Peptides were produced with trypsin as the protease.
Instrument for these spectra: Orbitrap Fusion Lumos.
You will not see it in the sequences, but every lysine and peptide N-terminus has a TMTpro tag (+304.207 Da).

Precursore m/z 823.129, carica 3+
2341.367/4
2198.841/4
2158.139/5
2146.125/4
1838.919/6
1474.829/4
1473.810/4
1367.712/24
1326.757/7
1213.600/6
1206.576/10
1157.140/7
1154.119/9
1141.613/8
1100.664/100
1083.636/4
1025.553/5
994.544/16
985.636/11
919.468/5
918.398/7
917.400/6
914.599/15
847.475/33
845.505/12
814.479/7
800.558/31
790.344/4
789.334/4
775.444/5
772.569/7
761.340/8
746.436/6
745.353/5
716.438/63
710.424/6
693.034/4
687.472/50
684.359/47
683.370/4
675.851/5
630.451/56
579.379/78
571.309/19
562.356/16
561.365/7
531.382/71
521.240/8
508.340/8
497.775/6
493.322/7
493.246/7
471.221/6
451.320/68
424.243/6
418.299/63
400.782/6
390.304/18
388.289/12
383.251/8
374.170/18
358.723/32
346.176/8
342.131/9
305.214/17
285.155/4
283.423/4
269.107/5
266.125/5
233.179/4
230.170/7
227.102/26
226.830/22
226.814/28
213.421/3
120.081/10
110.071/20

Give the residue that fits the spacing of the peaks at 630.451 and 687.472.
Spacing 57.021 -> glycine (G), residue mass 57.021.

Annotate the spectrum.
m/z 1100.664: b8
m/z 579.379: y2
m/z 531.382: b2
m/z 451.320: y1
m/z 418.299: b1
m/z 716.438: y3
m/z 630.451: b3
m/z 687.472: b4
m/z 684.359: y8^2
m/z 847.475: y4
m/z 358.723: y3^2
m/z 800.558: b5
m/z 227.102: internal PE
m/z 1367.712: y8
m/z 110.071: imm(H)
m/z 571.309: y6^2
m/z 374.170: internal PEF
m/z 390.304: a1
m/z 305.214: cleaved tag
m/z 562.356: y2-NH3
m/z 994.544: y5
m/z 914.599: b6
m/z 985.636: b7
m/z 120.081: imm(F)
m/z 342.131: internal DPE
m/z 521.240: internal PEFF
m/z 1141.613: y6
m/z 1326.757: b10
m/z 561.365: y2-H2O
m/z 424.243: y4^2
m/z 497.775: y5^2
m/z 266.125: internal HQ
m/z 269.107: internal MH
m/z 675.851: y8-NH3^2
m/z 919.468: y13^2
m/z 285.155: internal GLN
m/z 1083.636: b8-NH3
m/z 789.334: internal PEFFMH

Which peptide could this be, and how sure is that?
1. LIVGLNADPEFFMHQK: confident, 99%

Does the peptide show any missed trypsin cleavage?
Missed sites: 0.